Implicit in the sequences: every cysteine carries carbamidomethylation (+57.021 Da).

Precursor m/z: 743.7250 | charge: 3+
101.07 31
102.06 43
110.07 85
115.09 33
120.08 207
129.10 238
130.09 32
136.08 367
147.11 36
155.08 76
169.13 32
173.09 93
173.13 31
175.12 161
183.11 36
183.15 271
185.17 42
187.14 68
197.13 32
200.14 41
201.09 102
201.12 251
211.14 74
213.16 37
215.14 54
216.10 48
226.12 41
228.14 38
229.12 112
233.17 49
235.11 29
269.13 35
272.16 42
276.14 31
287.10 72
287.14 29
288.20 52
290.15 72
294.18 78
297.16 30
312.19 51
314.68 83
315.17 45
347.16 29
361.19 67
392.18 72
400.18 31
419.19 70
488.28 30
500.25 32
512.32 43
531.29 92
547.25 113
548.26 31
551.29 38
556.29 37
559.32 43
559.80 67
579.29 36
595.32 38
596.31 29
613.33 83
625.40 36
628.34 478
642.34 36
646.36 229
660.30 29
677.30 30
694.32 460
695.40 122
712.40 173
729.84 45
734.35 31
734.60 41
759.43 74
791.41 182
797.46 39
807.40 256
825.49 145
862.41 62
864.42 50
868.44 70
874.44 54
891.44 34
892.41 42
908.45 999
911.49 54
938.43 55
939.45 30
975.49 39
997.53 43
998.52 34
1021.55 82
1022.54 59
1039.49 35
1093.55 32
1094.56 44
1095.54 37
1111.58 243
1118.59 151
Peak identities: 290.15 (y2), 419.19 (y3), 547.25 (y4), 694.32 (y5), 807.40 (y6), 908.45 (y7), 1118.59 (y9), 559.80 (y9 2+), 201.09 (b2), 500.25 (b5), 613.33 (b6), 712.40 (b7), 825.49 (b8), 997.53 (b10), 1111.58 (b11), 556.29 (b11 2+), 595.32 (b6-H2O), 596.31 (b6-NH3), 1094.56 (b11-NH3), 759.43 (b15-H2O 2+), 173.09 (a2), 287.14 (a3), 183.15 (int PI-CO), 185.17 (int LV-CO), 187.14 (int IT-CO), 197.13 (int IT-H2O), 201.12 (int IN[Deamidated]-CO), 211.14 (int PI), 213.16 (int LV), 215.14 (int IT), 229.12 (int IN[Deamidated]), 269.13 (int GNP), 276.14 (int FQ), 287.10 (int N[Deamidated]GN), 294.18 (int PIT-H2O), 312.19 (int PIT), 400.18 (int IN[Deamidated]GN), 101.07 (imm(Q)), 102.06 (imm(E)), 120.08 (imm(F))
Best hit: AENGKLVIN[Deamidated]GNPITIFQERD
Confidence: confident
Other possibilities: none
Modifications: deamidation on N9; Molecular formula: C97H157N27O33; Error: +4.2 ppm; From protein: Glyceraldehyde-3-phosphate dehydrogenase (GAPDH, P04406); Location: 62-81; Measured neutral mass: 2228.153 Da

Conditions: The material is from Homo sapiens. Recorded for this sample: material: cell line; strain: IOSE397. Method used for fragmentation: HCD.